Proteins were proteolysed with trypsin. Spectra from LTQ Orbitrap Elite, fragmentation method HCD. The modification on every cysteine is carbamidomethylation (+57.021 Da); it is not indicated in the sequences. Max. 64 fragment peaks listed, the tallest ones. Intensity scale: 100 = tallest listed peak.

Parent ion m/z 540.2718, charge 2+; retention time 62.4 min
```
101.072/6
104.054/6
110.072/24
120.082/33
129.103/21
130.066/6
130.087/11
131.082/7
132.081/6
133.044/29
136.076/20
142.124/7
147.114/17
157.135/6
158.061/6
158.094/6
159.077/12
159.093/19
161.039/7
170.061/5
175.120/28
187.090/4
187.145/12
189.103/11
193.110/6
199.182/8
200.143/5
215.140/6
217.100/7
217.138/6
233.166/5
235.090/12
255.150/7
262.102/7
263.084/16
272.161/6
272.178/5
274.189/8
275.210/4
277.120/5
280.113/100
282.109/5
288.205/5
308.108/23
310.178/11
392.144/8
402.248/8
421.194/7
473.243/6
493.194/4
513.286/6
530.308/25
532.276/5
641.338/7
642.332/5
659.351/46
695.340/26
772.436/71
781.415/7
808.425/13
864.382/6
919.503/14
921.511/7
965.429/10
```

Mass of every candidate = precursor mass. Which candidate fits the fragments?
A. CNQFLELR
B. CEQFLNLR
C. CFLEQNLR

Answer: C (CFLEQNLR). Matches (b and y ions) = 3 for A, 4 for B and 9 for C.

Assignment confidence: very high, 99%
Ions assigned:
175.12  y1
288.21  y2
402.25  y3
530.31  y4
659.35  y5
772.44  y6
919.50  y7
308.11  b2
421.19  b3
158.09  y1-NH3
513.29  y4-NH3
641.34  y5-H2O
133.04  a1
280.11  a2
101.07  immonium Q
120.08  immonium F